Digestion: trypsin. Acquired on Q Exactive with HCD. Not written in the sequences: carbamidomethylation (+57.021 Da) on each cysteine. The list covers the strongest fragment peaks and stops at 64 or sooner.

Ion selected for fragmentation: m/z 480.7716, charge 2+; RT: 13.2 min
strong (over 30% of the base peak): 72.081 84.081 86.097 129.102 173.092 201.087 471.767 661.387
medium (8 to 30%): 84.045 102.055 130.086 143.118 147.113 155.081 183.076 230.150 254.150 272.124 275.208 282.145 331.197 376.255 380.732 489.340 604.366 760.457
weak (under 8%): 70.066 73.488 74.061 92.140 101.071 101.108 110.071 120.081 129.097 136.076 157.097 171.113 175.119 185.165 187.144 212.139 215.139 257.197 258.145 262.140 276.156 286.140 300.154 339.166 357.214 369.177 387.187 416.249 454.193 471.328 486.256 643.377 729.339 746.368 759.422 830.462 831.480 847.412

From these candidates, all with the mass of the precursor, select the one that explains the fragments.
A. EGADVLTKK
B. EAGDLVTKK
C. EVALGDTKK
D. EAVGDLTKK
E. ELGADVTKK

Choose D, EAVGDLTKK. Matched fragment ions of the b and y series: 6 for A, 8 for B, 8 for C, 12 for D and 8 for E.

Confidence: secure, 99%
Assigned peaks: 72.081 -> immonium V, 74.061 -> immonium T, 84.045 -> immonium E-H2O, 84.081 -> immonium K-NH3, 86.097 -> immonium L/I, 101.108 -> immonium K, 102.055 -> a1, 129.102 -> y1-H2O, 130.086 -> y1-NH3, 143.118 -> internal AV-CO, 147.113 -> y1, 157.097 -> internal VG, 171.113 -> internal AV, 173.092 -> a2, 183.076 -> b2-H2O, 187.144 -> internal LT-CO, 201.087 -> b2, 212.139 -> internal TK-H2O, 215.139 -> internal LT, 230.150 -> internal TK, 257.197 -> y2-H2O, 272.124 -> internal VGD, 275.208 -> y2, 282.145 -> b3-H2O, 286.140 -> internal GDL, 300.154 -> b3, 331.197 -> y6++, 339.166 -> b4-H2O, 376.255 -> y3, 380.732 -> y7++, 387.187 -> internal GDLT, 416.249 -> y8++, 454.193 -> b5-H2O, 471.328 -> y4-H2O, 471.767 -> precursor-H2O++, 489.340 -> y4, 604.366 -> y5, 643.377 -> y6-H2O, 661.387 -> y6, 760.457 -> y7